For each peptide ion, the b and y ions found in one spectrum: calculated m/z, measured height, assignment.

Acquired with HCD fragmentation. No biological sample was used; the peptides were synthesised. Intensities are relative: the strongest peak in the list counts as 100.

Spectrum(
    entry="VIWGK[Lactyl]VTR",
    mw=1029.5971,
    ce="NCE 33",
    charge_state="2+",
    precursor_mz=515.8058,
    mz=np.array([175.119, 213.160, 276.167, 288.179, 375.235, 399.239, 409.730, 456.261, 466.272, 575.351, 632.373, 818.452, 931.536]),
    intensity=np.array([8, 9, 4, 1, 6, 1, 6, 1, 1, 7, 39, 100, 6]),
    ion=["y1", "b2", "y2", "y4++", "y3", "b3", "y6++", "b4", "y7++", "y4", "y5", "y6", "y7"]
)

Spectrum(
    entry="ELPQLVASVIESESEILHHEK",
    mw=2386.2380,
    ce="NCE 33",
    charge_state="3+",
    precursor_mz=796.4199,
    mz=np.array([147.113, 243.134, 276.155, 332.182, 388.724, 413.214, 468.245, 496.762, 550.273, 581.329, 604.799, 663.357, 669.320, 725.862, 751.435, 775.396, 776.441, 818.912, 854.431, 903.965, 905.484, 937.535, 960.507, 992.516, 1024.537, 1056.552, 1073.063, 1121.559, 1208.591, 1337.633, 1450.717, 1549.786, 1636.818, 1707.855, 1806.923]),
    intensity=np.array([15, 38, 22, 3, 4, 72, 10, 12, 89, 5, 18, 57, 15, 34, 4, 15, 36, 24, 52, 45, 32, 7, 48, 72, 14, 4, 18, 29, 100, 94, 71, 15, 22, 21, 6]),
    ion=["y1", "b2", "y2", "y5++", "y6++", "y3", "b4", "y8++", "y4", "b5", "y10++", "y5", "y11++", "y12++", "b7", "y13++", "y6", "y14++", "y15++", "y16++", "y7", "b9", "y17++", "y8", "y18++", "b19++", "y19++", "y9", "y10", "y11", "y12", "y13", "y14", "y15", "y16"]
)

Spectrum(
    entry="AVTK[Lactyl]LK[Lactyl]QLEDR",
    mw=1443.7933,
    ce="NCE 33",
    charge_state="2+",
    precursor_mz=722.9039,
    mz=np.array([171.113, 175.119, 272.160, 290.146, 419.188, 472.277, 532.273, 587.327, 660.331, 860.447, 973.531, 1173.647, 1274.695]),
    intensity=np.array([25, 55, 30, 24, 18, 9, 20, 7, 45, 97, 100, 38, 52]),
    ion=["b2", "y1", "b3", "y2", "y3", "b4", "y4", "y8++", "y5", "y6", "y7", "y8", "y9"]
)

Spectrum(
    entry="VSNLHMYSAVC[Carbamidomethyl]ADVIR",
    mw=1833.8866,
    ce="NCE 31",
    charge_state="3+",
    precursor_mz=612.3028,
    mz=np.array([175.119, 187.108, 287.171, 288.203, 301.151, 341.671, 367.187, 387.271, 416.721, 423.202, 495.755, 502.237, 502.298, 551.294, 573.336, 577.287, 682.334, 711.337, 733.366, 767.879, 824.900, 830.895, 832.435, 845.397, 868.416, 903.472, 932.429, 990.504, 1003.467, 1102.535, 1284.608, 1333.603, 1421.666]),
    intensity=np.array([23, 14, 2, 10, 3, 1, 18, 18, 4, 4, 2, 1, 36, 11, 53, 3, 14, 1, 100, 1, 1, 1, 17, 8, 6, 3, 9, 5, 31, 6, 3, 1, 1]),
    ion=["y1", "b2", "y5++", "y2", "b3", "b6++", "y6++", "y3", "y7++", "b7++", "y9++", "b9++", "y4", "b5", "y5", "y10++", "b6", "y12++", "y6", "y13++", "y14++", "b15++", "y7", "b7", "y15++", "y8", "b8", "y9", "b9", "b10", "y11", "b12", "y12"]
)

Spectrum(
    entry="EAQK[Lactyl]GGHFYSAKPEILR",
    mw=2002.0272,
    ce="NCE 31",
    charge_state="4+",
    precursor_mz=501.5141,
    mz=np.array([175.119, 201.087, 201.147, 276.176, 288.203, 314.195, 329.146, 378.242, 401.287, 413.761, 454.251, 457.277, 464.220, 492.265, 530.330, 538.809, 558.970, 601.656, 612.343, 625.336, 627.382, 680.872, 709.383, 737.894, 755.477, 780.363, 826.515, 837.952, 913.547, 1076.610]),
    intensity=np.array([8, 6, 1, 7, 2, 36, 3, 1, 4, 1, 7, 8, 1, 33, 6, 3, 26, 2, 8, 1, 100, 1, 4, 6, 4, 1, 1, 2, 3, 3]),
    ion=["y1", "b2", "y3++", "y7+++", "y2", "y5++", "b3", "y6++", "y3", "y7++", "y11+++", "y8++", "b8++", "y13+++", "y4", "y9++", "y14+++", "y15+++", "y10++", "y16+++", "y5", "y11++", "y12++", "y13++", "y6", "b7", "y7", "y14++", "y8", "y9"]
)

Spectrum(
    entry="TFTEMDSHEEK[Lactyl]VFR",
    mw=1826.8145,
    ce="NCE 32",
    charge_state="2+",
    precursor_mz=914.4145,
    mz=np.array([175.119, 249.123, 322.187, 350.171, 421.256, 479.214, 508.762, 552.278, 609.791, 610.254, 621.372, 675.311, 704.290, 725.281, 739.833, 750.414, 790.357, 812.313, 863.891, 879.457, 949.372, 1016.516, 1078.415, 1103.548, 1207.457, 1218.575, 1349.615, 1407.573, 1478.658, 1506.642, 1579.706, 1653.710, 1726.774]),
    intensity=np.array([68, 98, 45, 38, 25, 23, 14, 18, 9, 5, 28, 41, 2, 4, 23, 38, 100, 2, 20, 65, 7, 48, 8, 69, 5, 92, 64, 8, 21, 5, 39, 2, 2]),
    ion=["y1", "b2", "y2", "b3", "y3", "b4", "y7++", "y8++", "y9++", "b5", "y4", "y10++", "b11++", "b6", "y11++", "y5", "y12++", "b7", "y13++", "y6", "b8", "y7", "b9", "y8", "b10", "y9", "y10", "b11", "y11", "b12", "y12", "b13", "y13"]
)

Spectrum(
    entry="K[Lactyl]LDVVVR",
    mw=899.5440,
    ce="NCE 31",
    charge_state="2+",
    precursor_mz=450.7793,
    mz=np.array([175.119, 264.655, 274.187, 314.207, 363.723, 373.256, 429.234, 472.324, 528.303, 587.351, 627.371, 700.435, 726.440]),
    intensity=np.array([18, 1, 8, 11, 1, 12, 13, 21, 2, 100, 2, 37, 1]),
    ion=["y1", "b4++", "y2", "b2", "b6++", "y3", "b3", "y4", "b4", "y5", "b5", "y6", "b6"]
)

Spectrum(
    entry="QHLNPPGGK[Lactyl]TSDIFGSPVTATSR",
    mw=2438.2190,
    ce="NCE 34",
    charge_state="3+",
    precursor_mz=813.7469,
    mz=np.array([175.119, 262.151, 266.125, 363.199, 366.206, 379.209, 434.236, 493.252, 501.262, 535.283, 551.786, 590.305, 634.352, 652.815, 687.357, 709.357, 731.405, 744.379, 782.891, 801.400, 818.437, 875.458, 925.468, 973.995, 1001.516, 1022.527, 1135.611, 1250.638, 1304.623, 1337.670, 1417.707, 1438.717]),
    intensity=np.array([17, 2, 11, 4, 7, 11, 7, 26, 8, 18, 8, 4, 5, 5, 6, 4, 51, 4, 2, 13, 29, 89, 9, 8, 11, 100, 15, 9, 9, 6, 3, 3]),
    ion=["y1", "y2", "b2", "y3", "y7++", "b3", "y4", "b4", "b9++", "y5", "b10++", "b5", "y6", "b12++", "b6", "b13++", "y7", "b7", "b14++", "b8", "y8", "y9", "y18++", "y19++", "b9", "y10", "y11", "y12", "b12", "y13", "b13", "y14"]
)

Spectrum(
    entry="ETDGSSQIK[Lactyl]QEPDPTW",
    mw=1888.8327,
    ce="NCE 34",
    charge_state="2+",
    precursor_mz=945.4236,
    mz=np.array([205.097, 231.098, 306.145, 403.198, 518.225, 615.277, 818.353]),
    intensity=np.array([25, 7, 50, 100, 10, 42, 14]),
    ion=["y1", "b2", "y2", "y3", "y4", "y5", "b8"]
)

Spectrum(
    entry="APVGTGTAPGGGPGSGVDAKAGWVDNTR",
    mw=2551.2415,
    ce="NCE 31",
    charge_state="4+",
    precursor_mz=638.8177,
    mz=np.array([169.097, 175.119, 268.166, 276.167, 325.187, 584.304, 604.305, 616.805, 743.361, 752.394, 762.368, 790.384, 795.391, 827.742, 853.429, 866.437, 1024.513, 1114.538, 1192.583]),
    intensity=np.array([29, 7, 15, 1, 1, 1, 1, 4, 5, 2, 100, 8, 68, 11, 1, 1, 1, 1, 1]),
    ion=["b2", "y1", "b3", "y2", "b4", "b7", "y5", "y11++", "y24+++", "b9", "y25+++", "y6", "y26+++", "y27+++", "b21++", "b11", "b24++", "y24++", "y26++"]
)

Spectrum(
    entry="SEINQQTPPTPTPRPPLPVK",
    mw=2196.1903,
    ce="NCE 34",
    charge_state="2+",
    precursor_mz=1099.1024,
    mz=np.array([147.113, 217.082, 330.166, 343.234, 444.209, 551.343, 572.267, 601.866, 650.424, 698.919, 700.326, 801.374, 903.577, 934.523, 1101.678, 1202.726, 1299.778, 1396.831, 1497.879, 1625.937]),
    intensity=np.array([8, 14, 10, 13, 6, 2, 11, 2, 5, 31, 5, 6, 13, 2, 27, 6, 20, 100, 18, 3]),
    ion=["y1", "b2", "b3", "y3", "b4", "y10++", "b5", "y11++", "y6", "y13++", "b6", "b7", "y8", "y17++", "y10", "y11", "y12", "y13", "y14", "y15"]
)

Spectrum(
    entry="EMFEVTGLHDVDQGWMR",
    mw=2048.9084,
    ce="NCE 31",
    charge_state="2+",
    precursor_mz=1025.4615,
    mz=np.array([175.119, 261.090, 306.159, 408.159, 537.201, 549.260, 572.254, 628.796, 657.306, 677.319, 707.830, 737.317, 757.364, 792.346, 794.339, 821.886, 891.414, 895.420, 907.423, 960.940, 1006.441, 1044.482, 1143.500, 1159.509, 1256.584, 1258.577, 1313.606, 1373.604, 1414.653, 1513.722, 1642.764]),
    intensity=np.array([41, 47, 44, 21, 55, 23, 7, 6, 16, 100, 51, 6, 35, 30, 29, 19, 21, 30, 1, 14, 43, 13, 71, 8, 14, 17, 83, 5, 91, 17, 6]),
    ion=["y1", "b2", "y2", "b3", "b4", "y4", "y9++", "y10++", "y11++", "y5", "y12++", "b6", "y13++", "y6", "b7", "y14++", "y7", "y15++", "b8", "y16++", "y8", "b9", "y9", "b10", "y10", "b11", "y11", "b12", "y12", "y13", "y14"]
)